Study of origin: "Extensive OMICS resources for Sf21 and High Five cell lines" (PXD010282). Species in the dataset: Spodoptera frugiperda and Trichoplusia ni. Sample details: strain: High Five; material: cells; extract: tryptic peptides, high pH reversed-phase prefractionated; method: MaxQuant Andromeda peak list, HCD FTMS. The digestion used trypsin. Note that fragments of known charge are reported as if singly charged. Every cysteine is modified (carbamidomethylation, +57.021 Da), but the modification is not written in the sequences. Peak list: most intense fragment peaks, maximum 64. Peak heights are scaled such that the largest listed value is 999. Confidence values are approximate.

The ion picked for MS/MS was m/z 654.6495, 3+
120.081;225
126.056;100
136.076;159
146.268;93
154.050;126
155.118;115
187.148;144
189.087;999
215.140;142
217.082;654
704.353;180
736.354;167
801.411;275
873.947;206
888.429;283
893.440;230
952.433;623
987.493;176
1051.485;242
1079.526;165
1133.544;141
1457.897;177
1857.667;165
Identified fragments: 736.354 [y(6)]; 952.433 [y(8) +SE]; 1051.485 [y(9) +V]; 217.082 [b(2) +SE]; 888.429 [y(8)-CH4SO]; 987.493 [y(9)-CH4SO]; 893.440 [b(8)-H2O]; 1079.526 [b(10)-H2O]; 189.087 [a(2)]; 215.140 [internal TI]
Candidates:
1. SEETIHTIVSELM(ox)EEAK | 90%
Precursor mass error: -1.7 ppm; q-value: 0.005; Neutral mass: 1960.927 Da; Residues whose order the peaks leave open: S1-E2, E3-I8, S10-E11, L12-K17